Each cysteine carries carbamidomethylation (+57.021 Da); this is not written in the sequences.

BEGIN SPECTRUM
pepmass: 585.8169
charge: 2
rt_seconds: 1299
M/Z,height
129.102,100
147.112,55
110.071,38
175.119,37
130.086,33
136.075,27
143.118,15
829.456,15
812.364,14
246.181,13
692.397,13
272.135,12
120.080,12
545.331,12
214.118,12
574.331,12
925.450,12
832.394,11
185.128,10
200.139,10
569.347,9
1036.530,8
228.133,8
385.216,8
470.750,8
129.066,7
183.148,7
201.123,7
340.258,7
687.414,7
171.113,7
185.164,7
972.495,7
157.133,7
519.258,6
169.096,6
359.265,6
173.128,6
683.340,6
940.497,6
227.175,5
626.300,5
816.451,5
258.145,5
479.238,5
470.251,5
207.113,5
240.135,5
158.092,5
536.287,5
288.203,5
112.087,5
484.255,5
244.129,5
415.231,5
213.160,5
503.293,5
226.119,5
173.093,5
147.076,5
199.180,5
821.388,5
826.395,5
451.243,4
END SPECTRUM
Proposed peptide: VNQHFGELVK (99%)
Modified residues: none
Formula: C53H83N15O15
Calculated monoisotopic mass: 1169.6193 Da
Matched intensity: 52%
Backbone bonds with an ion: 8 of 9
Neutral mass: 1169.619 Da
Peaks accounted for: {"147.112": "y1+", "246.181": "y2+", "359.265": "y3+", "545.331": "y5+", "692.397": "y6+", "829.456": "y7+", "415.231": "y7++", "536.287": "y9++", "214.118": "b2+", "479.238": "b4+", "626.300": "b5+", "812.364": "b7+", "925.450": "b8+", "129.102": "y1-H2O+", "130.086": "y1-NH3+", "940.497": "y8-NH3+", "470.251": "y8-H2O++", "470.750": "y8-NH3++", "451.243": "a4+", "110.071": "imm H", "120.080": "imm F"}

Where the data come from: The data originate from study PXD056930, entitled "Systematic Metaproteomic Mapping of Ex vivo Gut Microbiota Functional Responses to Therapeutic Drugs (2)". Sample conditions: organism: human gut metagenome; material: feces (ex vivo cultured gut microbiota). The digesting enzyme was trypsin. These are HCD spectra acquired on Orbitrap Exploris 480.